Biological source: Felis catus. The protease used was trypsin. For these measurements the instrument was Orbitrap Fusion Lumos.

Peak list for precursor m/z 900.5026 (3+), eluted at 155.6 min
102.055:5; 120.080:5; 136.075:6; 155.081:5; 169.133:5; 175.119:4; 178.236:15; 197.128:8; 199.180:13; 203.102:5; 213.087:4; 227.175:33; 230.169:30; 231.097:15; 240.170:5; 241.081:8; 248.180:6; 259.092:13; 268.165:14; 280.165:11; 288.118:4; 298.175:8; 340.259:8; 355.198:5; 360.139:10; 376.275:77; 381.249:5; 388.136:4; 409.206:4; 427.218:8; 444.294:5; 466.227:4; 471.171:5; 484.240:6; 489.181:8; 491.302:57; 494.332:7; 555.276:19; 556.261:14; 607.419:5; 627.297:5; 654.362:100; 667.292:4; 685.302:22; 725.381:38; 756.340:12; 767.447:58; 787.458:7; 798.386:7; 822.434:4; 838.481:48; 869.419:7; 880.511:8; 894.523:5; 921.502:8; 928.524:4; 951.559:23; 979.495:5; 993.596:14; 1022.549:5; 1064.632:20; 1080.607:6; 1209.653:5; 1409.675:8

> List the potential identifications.
ILIPGISEAVAPVTEEELALYDK[TMT6plex]
Match probability: 0.99

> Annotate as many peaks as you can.
102.055 immonium E, 136.075 immonium Y, 155.081 int(PG), 169.133 int(PV-CO), 197.128 int(PV), 199.180 a2, 203.102 int(TE-CO), 213.087 int(TE-H2O), 227.175 b2, 230.169 cleaved tag, 231.097 int(TE), 241.081 int(EE-H2O), 259.092 int(EE), 268.165 int(IPG), 280.165 int(PVT-H2O), 288.118 int(SEA), 298.175 int(PVT), 340.259 b3, 355.198 int(PGIS), 360.139 int(TEE), 376.275 y1, 381.249 int(LIPG), 388.136 int(EEE), 427.218 int(PVTE), 484.240 int(PGISE), 489.181 int(TEEE), 491.302 y2, 494.332 b5, 555.276 int(PGISEA), 556.261 int(PVTEE), 607.419 b6, 654.362 y3, 685.302 int(PVTEEE), 767.447 y4, 838.481 y5, 894.523 b9, 993.596 b10, 1064.632 b11, 1080.607 y7, 1209.653 y8

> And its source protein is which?
Cytosolic non-specific dipeptidase (CNDP2, A0ABI7X4T6), residues 257 to 279.

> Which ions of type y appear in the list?
y1, y2, y3, y4, y5, y7 and y8.

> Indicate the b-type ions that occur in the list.
b2, b3, b5, b6, b9, b10 and b11.

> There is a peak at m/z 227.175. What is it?
Ion b2 is the peak at m/z 227.175: the first 2 residues (IL), charge 1+.